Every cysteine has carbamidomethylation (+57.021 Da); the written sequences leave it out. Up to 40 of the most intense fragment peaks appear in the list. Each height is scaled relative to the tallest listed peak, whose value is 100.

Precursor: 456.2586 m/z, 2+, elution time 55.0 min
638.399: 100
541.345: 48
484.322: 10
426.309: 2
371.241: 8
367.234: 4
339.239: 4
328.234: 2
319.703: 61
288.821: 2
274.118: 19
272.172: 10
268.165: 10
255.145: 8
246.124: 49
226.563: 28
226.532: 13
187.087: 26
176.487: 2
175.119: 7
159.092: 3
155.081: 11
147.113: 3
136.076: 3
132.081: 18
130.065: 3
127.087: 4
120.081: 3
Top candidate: SWPGLVPR, 99%
Chemical formula: C43H66N12O10; Intensity explained: 76%; Cleavages seen: 6 of 7; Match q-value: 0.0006; Stretches of unproven order: S1-W2
Fragment ions: 638.399 -> y6; 319.703 -> y6++; 246.124 -> a2; 541.345 -> y5; 274.118 -> b2; 155.081 -> internal-PG; 268.165 -> internal-PGL; 272.172 -> y2; 484.322 -> y4; 371.241 -> y3; 255.145 -> y2-NH3; 175.119 -> y1; 367.234 -> internal-PGLV; 127.087 -> internal-PG-CO; 159.092 -> imm W

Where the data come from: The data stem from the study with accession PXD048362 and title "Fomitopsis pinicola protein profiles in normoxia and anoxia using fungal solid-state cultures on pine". Taxonomy: Fomitopsis pinicola. Proteins run briefly into SDS-PAGE, excised as a single band, trypsin digested; peptides analysed by LC-MS/MS on an Orbitrap (Q-Exactive HF / Exploris 480). Peptides were produced with trypsin as the protease. Spectrometer: Orbitrap Exploris 480.